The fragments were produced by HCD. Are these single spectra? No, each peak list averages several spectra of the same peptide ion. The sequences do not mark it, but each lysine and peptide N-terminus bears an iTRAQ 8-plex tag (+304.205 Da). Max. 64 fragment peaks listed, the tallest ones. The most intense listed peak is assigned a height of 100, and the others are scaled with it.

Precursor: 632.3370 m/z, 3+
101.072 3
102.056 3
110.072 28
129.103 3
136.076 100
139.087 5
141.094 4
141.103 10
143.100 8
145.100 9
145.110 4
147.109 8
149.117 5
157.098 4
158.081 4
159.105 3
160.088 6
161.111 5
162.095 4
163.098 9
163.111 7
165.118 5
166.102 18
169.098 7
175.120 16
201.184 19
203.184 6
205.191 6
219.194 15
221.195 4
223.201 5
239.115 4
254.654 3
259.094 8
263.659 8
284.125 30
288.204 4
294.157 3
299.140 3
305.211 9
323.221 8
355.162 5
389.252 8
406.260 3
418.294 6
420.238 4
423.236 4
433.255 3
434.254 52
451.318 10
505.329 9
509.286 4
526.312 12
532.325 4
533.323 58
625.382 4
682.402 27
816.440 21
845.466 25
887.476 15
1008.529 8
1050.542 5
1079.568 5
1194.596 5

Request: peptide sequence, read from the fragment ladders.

The neutral mass of the precursor (m/z 632.3370, 3+) is 1893.989 Da.

y series from the C-terminal end, starting value H2O + H+ (19.018):
y1 175.120: +156.102 = R
y2 288.204: +113.084 = L/I
y3 389.252: +101.048 = T
y4 526.312: +137.060 = H
y5 625.382: +99.070 = V
y6 682.402: +57.020 = G
y7 845.466: +163.064 = Y
y8 1008.529: +163.063 = Y
y9 1079.568: +71.039 = A
y10 1194.596: +115.028 = D
Between the last y ion and the whole peptide (MH+): 700.40 = a stretch of undetermined residues

From the N-terminus, the b series, with one proton (1.007) as its origin:
b1 434.254: +433.247 = E with the terminal +304.21
b2 533.323: +99.069 = V
b 816.440: +283.117 = a gap that could be P + W
b 887.476: +71.036 = A
b 1050.542: +163.066 = Y

From b 533.323, y 1194.596 and the neutral mass: 168.08 = a gap that could be A + P

That gives EV<168.08>DAYYGVHTLR; these steps do not settle the rest. Read L as L or I.

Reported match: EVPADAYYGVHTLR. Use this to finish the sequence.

168.08: PA, 168.090 by calculation
Peptide mass: 1893.989 Da (calculated).

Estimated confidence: very high
Peak assignments: 175.120 y1+, 288.204 y2+, 389.252 y3+, 526.312 y4+, 263.659 y4++, 625.382 y5+, 682.402 y6+, 845.466 y7+, 423.236 y7++, 1008.529 y8+, 1079.568 y9+, 1194.596 y10+, 434.254 b1+, 533.323 b2+, 816.440 b5+, 887.476 b6+, 1050.542 b7+, 509.286 y4-NH3+, 254.654 y4-H2O++, 406.260 a1+, 505.329 a2+, 129.103 internal GV-CO, 141.103 internal PA-CO, 157.098 internal GV, 169.098 internal PA, 239.115 internal HT, 284.125 internal PAD, 294.157 internal GVH, 355.162 internal PADA, 102.056 immonium E, 110.072 immonium H, 136.076 immonium Y, 305.211 intact tag